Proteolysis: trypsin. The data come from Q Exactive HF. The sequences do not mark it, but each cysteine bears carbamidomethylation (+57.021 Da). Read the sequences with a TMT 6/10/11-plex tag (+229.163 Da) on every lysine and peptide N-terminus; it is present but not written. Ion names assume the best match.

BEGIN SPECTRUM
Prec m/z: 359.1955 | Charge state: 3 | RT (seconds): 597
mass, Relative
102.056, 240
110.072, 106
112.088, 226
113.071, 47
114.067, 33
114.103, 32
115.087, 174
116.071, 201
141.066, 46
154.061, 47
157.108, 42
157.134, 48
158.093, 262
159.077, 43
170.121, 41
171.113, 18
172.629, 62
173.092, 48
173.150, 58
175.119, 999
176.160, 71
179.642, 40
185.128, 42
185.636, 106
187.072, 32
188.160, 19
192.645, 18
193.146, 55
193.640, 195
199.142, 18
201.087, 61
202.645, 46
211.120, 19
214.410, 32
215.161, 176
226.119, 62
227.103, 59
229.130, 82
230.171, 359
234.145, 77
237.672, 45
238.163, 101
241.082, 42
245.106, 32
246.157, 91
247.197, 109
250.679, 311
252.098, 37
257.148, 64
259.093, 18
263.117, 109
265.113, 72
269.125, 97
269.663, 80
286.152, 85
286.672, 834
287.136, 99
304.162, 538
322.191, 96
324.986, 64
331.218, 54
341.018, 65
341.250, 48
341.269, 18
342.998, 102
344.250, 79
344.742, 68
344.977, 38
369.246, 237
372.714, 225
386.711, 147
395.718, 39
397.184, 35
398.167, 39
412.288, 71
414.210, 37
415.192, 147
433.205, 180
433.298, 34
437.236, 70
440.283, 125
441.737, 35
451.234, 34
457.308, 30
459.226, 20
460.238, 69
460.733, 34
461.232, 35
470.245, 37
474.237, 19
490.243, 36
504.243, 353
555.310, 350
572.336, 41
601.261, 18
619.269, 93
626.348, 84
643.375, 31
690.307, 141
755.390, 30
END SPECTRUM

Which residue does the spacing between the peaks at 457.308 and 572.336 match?
Subtraction gives 115.028, which matches the residue mass of aspartate (D) (115.027).

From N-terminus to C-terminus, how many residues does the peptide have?
It has 7 residues.

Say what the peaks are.
175.119: y1
304.162: y2
433.205: y3
504.243: y4
619.269: y5
690.307: y6
193.640: b1++
457.308: b2
572.336: b3
286.672: b3++
643.375: b4
322.191: b4++
386.711: b5++
451.234: b6++
157.108: y1-H2O
158.093: y1-NH3
286.152: y2-H2O
287.136: y2-NH3
415.192: y3-H2O
601.261: y5-H2O
440.283: b2-NH3
555.310: b3-NH3
626.348: b4-NH3
755.390: b5-NH3
159.077: internal-AD-CO
173.092: internal-AE-CO
187.072: internal-AD
201.087: internal-AE
241.082: internal-EE-H2O
259.093: internal-EE
102.056: E immonium
112.088: R-NH3 immonium
230.171: cleaved tag

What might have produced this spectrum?
1. RADAEER (prob. 0.99)